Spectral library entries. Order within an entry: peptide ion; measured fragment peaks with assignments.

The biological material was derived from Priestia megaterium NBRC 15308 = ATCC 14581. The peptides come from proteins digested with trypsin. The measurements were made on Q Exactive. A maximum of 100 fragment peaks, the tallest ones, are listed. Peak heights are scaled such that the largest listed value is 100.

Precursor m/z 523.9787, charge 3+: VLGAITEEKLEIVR
(112.086) 3 "imm R-NH3"
(115.087) 5
(116.070) 3
(120.080) 3
(129.066) 5 "GA internal"
(129.102) 35
(130.065) 21
(130.086) 10
(132.080) 5
(134.993) 5
(136.076) 13
(141.066) 9
(143.081) 4
(143.117) 3 "LG-CO internal"
(147.113) 18
(148.955) 8
(150.951) 4
(153.102) 3
(155.081) 3
(157.061) 5
(157.134) 12 "AI-CO internal"
(158.092) 8 "y1-NH3"
(159.076) 4
(159.091) 17
(166.965) 3
(170.060) 8
(171.112) 12 "LG internal"
(173.128) 6
(175.119) 45 "y1"
(183.112) 4
(185.092) 4
(185.129) 7 "AI internal"
(185.165) 100 "a2"
(187.071) 3
(187.107) 3
(187.143) 4 "IT-CO internal"
(193.097) 4
(197.128) 18 "IT-H2O internal"
(201.105) 3
(203.102) 9 "TE-CO internal"
(209.971) 5
(213.087) 5 "TE-H2O internal"
(213.159) 20 "b2"
(214.097) 8
(214.118) 6
(214.154) 4
(215.139) 18 "IT internal"
(229.100) 5
(231.097) 12 "TE internal"
(235.021) 4
(240.134) 11
(242.150) 17 "LGA internal"
(243.132) 4 "LE internal"
(256.094) 8
(268.162) 5
(270.178) 9 "b3"
(274.187) 10 "y2"
(278.153) 13
(288.202) 4
(302.057) 8
(325.188) 6
(326.170) 4
(327.240) 3
(341.144) 3
(343.197) 5 "GAIT internal"
(349.190) 10
(360.141) 6 "TEE internal"
(383.192) 5
(387.271) 24 "y3"
(416.225) 7
(420.227) 13
(454.227) 4
(482.260) 3
(491.263) 18
(506.247) 6
(516.314) 24 "y4"
(545.320) 9
(583.385) 4
(584.396) 6
(604.349) 13
(629.398) 48 "y5"
(656.357) 3
(674.371) 5
(730.394) 28
(757.492) 43 "y6"
(773.445) 2
(845.424) 10
(868.524) 17 "y7-H2O"
(886.534) 41 "y7"
(997.563) 7
(997.570) 9 "y8-H2O"
(1015.575) 35 "y8"
(1072.605) 3
(1098.617) 6 "y9-H2O"
(1099.607) 5 "y9-NH3"
(1116.625) 85 "y9"
(1197.447) 9
(1229.710) 8 "y10"
(1357.767) 15 "y12"
(1383.516) 3
Posterior probability: 99%

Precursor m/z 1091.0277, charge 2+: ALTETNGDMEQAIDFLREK
(157.134) 18 "a2"
(165.506) 4
(170.084) 4
(185.092) 7
(185.129) 17 "b2"
(198.087) 4
(203.102) 4 "TE-CO internal"
(213.088) 10 "TE-H2O internal"
(225.587) 4
(225.607) 7
(231.098) 11 "TE internal"
(268.166) 15 "b3-H2O"
(271.172) 4
(280.907) 4
(284.124) 4
(286.176) 11 "b3"
(304.161) 11
(314.136) 12
(369.214) 5
(397.209) 5 "b4-H2O"
(417.249) 7
(432.257) 12 "y3"
(454.162) 4
(545.343) 5 "y4"
(564.316) 21
(662.046) 10
(674.398) 7 "y5-H2O"
(679.341) 5
(692.407) 100 "y5"
(807.434) 48 "y6"
(917.623) 5
(920.521) 19 "y7"
(974.513) 8 "y8-NH3"
(991.565) 28 "y8"
(1085.553) 5
(1102.582) 22 "y9-NH3"
(1119.619) 8 "y9"
(1230.630) 6 "y10-H2O"
(1248.652) 18 "y10"
(1379.706) 32 "y11"
(1551.759) 12 "y13"
(1552.743) 11
(1665.782) 13 "y14"
(1766.843) 11 "y15"
(1826.147) 5
(1914.583) 6
(2017.144) 6
(2092.483) 5
Posterior probability: 99%

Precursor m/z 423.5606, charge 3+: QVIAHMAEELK
(175.088) 4
(175.119) 27
(177.102) 4
(181.109) 4
(182.129) 15
(183.113) 30
(183.148) 2
(185.165) 2
(186.089) 5
(187.086) 3
(187.107) 2
(192.076) 5
(193.108) 3
(197.129) 2
(199.180) 2
(200.139) 5 "a2"
(201.087) 10
(203.082) 4
(209.103) 17
(210.123) 10 "b2-H2O"
(211.107) 2 "b2-NH3"
(212.139) 3
(214.086) 2
(215.139) 2
(217.097) 27
(225.099) 4
(228.065) 4
(230.129) 2
(232.140) 7
(233.091) 2
(234.123) 3
(241.081) 3
(242.186) 4 "y2-H2O"
(242.666) 3
(243.133) 2
(245.092) 24
(250.118) 11
(255.145) 28
(260.196) 28 "y2"
(262.118) 31
(269.106) 6
(272.171) 31
(288.134) 14
(316.129) 4
(322.187) 7 "IAH internal"
(323.208) 10 "b3-H2O"
(330.129) 10 "AEE internal"
(332.127) 3 "MAE internal"
(333.158) 6
(340.144) 6 "AHM internal"
(349.234) 5
(371.229) 7 "y3-H2O"
(385.256) 75
(389.244) 5
(394.245) 26 "b4-H2O"
(407.192) 8
(417.176) 12
(443.211) 2 "AEEL internal"
(445.171) 2
(453.226) 2 "IAHM internal"
(461.166) 4 "MAEE internal"
(469.186) 2 "HMAE internal"
(484.324) 3
(496.297) 5
(500.270) 3 "y4-H2O"
(503.303) 11
(503.308) 11
(514.298) 31
(518.282) 4 "y4"
(531.303) 35 "b5-H2O"
(532.294) 10
(541.346) 2
(549.309) 2 "b5"
(585.335) 100
(589.317) 22 "y5"
(595.318) 2
(598.227) 5
(633.322) 2
(653.307) 2
(662.342) 15 "b6-H2O"
(663.335) 3
(664.336) 9
(669.268) 5
(682.351) 25
(699.377) 37
(710.346) 2
(720.359) 33 "y6"
(733.380) 11 "b7-H2O"
(734.370) 2 "b7-NH3"
(741.421) 2
(782.348) 6
(840.492) 3
(857.417) 29 "y7"
(862.423) 12 "b8-H2O"
(863.409) 3 "b8-NH3"
(893.414) 3
(928.454) 15 "y8"
(991.462) 6 "b9-H2O"
(1041.536) 3 "y9"
(1251.655) 2
Posterior probability: 99%

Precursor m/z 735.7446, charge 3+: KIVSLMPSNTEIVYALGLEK
(157.097) 5 "PS-CO internal"
(170.092) 2
(171.112) 10 "LG internal"
(173.128) 6 "SL-CO internal"
(175.119) 3
(183.149) 7
(185.092) 10 "PS internal"
(185.129) 3 "AL internal"
(185.165) 11 "IV-CO internal"
(193.097) 4
(197.128) 4
(197.165) 8
(198.087) 3 "NT-H2O internal"
(201.123) 8 "SL internal"
(203.103) 4 "TE-CO internal"
(207.112) 7 "YA-CO internal"
(213.087) 5 "TE-H2O internal"
(213.159) 6 "IV internal"
(214.191) 3 "a2"
(215.121) 5 "y4-NH3++"
(215.139) 5 "EI-CO internal"
(216.098) 6 "NT internal"
(224.176) 3 "b2-H2O"
(225.160) 3 "b2-NH3"
(231.098) 6 "TE internal"
(235.108) 10 "YA internal"
(235.143) 6 "VY-CO internal"
(239.175) 3
(240.134) 8
(242.149) 11 "ALG internal"
(242.186) 4 "b2"
(243.133) 4 "EI internal"
(258.144) 28 "y2-H2O"
(263.138) 7 "VY internal"
(276.156) 20 "y2"
(281.124) 10 "PSN-H2O internal"
(282.181) 13
(284.196) 7 "LGL internal"
(299.135) 13 "PSN internal"
(303.171) 5
(323.243) 7 "b3-H2O"
(327.239) 6
(334.177) 9 "VYA internal"
(341.254) 9 "b3"
(355.234) 9 "ALGL internal"
(360.191) 3
(382.170) 21
(389.240) 14 "y3"
(395.266) 3
(400.182) 13 "PSNT internal"
(402.240) 5
(405.214) 11 "YALG internal"
(410.276) 3 "b4-H2O"
(413.235) 5
(431.232) 9 "VSLM internal"
(446.260) 66 "y4"
(459.260) 3
(466.193) 4
(473.276) 4
(490.304) 7
(493.205) 7
(494.190) 5
(510.312) 4
(511.215) 10
(512.203) 11
(513.376) 5 "a5"
(518.297) 6
(529.225) 16 "PSNTE internal"
(538.310) 4
(541.374) 21 "b5"
(559.344) 50 "y5"
(572.339) 7
(589.371) 2
(591.815) 4 "b11-H2O++"
(617.366) 8
(619.347) 3
(624.305) 3
(630.382) 46 "y6"
(633.324) 3
(642.313) 9 "PSNTEI internal"
(644.417) 10 "a6"
(647.343) 6
(654.398) 10 "b6-H2O"
(660.268) 3
(672.411) 54 "b6"
(723.371) 3
(724.362) 5
(741.373) 2
(746.403) 3
(793.445) 100 "y7"
(856.491) 3 "b8"
(892.514) 65 "y8"
(970.533) 7 "b9"
(972.516) 3
(1005.598) 30 "y9"
(1054.566) 3 "b10-NH3"
(1134.641) 7 "y10"
(1183.609) 10 "b11-NH3"
(1200.626) 13 "b11"
(1313.702) 4 "b12"
Posterior probability: 99%

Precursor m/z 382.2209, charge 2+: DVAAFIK
(84.045) 13
(84.081) 31 "imm K-NH3"
(86.097) 100 "imm L/I"
(101.071) 2
(101.108) 2 "imm K"
(102.055) 3
(112.087) 3
(115.087) 3
(116.071) 2
(120.081) 67 "imm F"
(127.087) 15
(128.070) 2
(129.066) 3
(129.102) 32 "y1-H2O"
(136.075) 2
(141.102) 7
(142.086) 13
(143.082) 1
(143.118) 8
(153.102) 6
(155.081) 3
(158.092) 6
(169.060) 6
(169.097) 13
(170.081) 3
(171.113) 21
(175.119) 34
(181.097) 3
(181.133) 5
(183.114) 2
(186.087) 16
(186.123) 7
(188.111) 1
(190.097) 6
(197.128) 1
(197.165) 2
(199.108) 30
(199.181) 2
(215.102) 10 "b2"
(215.138) 2
(217.133) 11
(219.112) 2
(224.176) 3
(227.102) 18
(227.619) 4
(233.165) 8
(243.134) 1
(245.128) 15
(260.196) 8 "y2"
(261.156) 4
(282.181) 3
(290.150) 18 "AAF internal"
(302.150) 18
(305.161) 11
(310.140) 2
(322.185) 17
(328.151) 2
(340.188) 2
(375.239) 4
(385.223) 12
(387.238) 3
(400.234) 3
(407.264) 4 "y3"
(435.271) 62
(478.302) 3 "y4"
(487.257) 1
(502.328) 1
(515.333) 4
(546.302) 14
(549.339) 11 "y5"
(564.313) 66
(661.366) 67
Posterior probability: 95%

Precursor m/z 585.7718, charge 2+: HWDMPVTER
(81.045) 1
(83.061) 11
(84.045) 2 "imm E-H2O"
(84.081) 5
(86.097) 3
(93.045) 8
(101.071) 1
(104.053) 2 "imm M"
(110.071) 100 "imm H"
(112.051) 1
(112.087) 1 "imm R-NH3"
(115.087) 1
(116.071) 2
(120.081) 1
(129.102) 4
(130.065) 5
(130.086) 2
(132.081) 2
(138.066) 4
(143.118) 5
(147.112) 3
(157.097) 1
(158.093) 3 "y1-NH3"
(159.091) 18 "imm W"
(165.077) 9
(167.093) 1
(169.076) 6
(169.133) 3 "PV-CO internal"
(171.113) 1
(175.119) 14 "y1"
(178.010) 1
(194.104) 1
(195.088) 6
(197.128) 3 "PV internal"
(207.112) 2
(224.117) 1
(231.097) 2 "TE internal"
(248.113) 2
(251.129) 3
(255.146) 1
(279.123) 4
(280.165) 2 "PVT-H2O internal"
(285.086) 2
(292.104) 8
(296.150) 23 "a2"
(298.177) 2 "PVT internal"
(302.113) 3 "WD internal"
(306.134) 2 "b2-H2O"
(307.119) 1
(324.145) 17 "b2"
(326.173) 1
(377.172) 1
(385.256) 1
(388.183) 2 "y3-NH3"
(405.208) 1 "y3"
(421.161) 5 "b3-H2O"
(439.172) 2 "b3"
(570.216) 1 "b4"
(601.330) 10 "y5"
(714.359) 1 "y6-H2O"
(732.369) 25 "y6"
(847.396) 9 "y7"
(1016.449) 5 "y8-NH3"
(1033.475) 5 "y8"
Posterior probability: 99%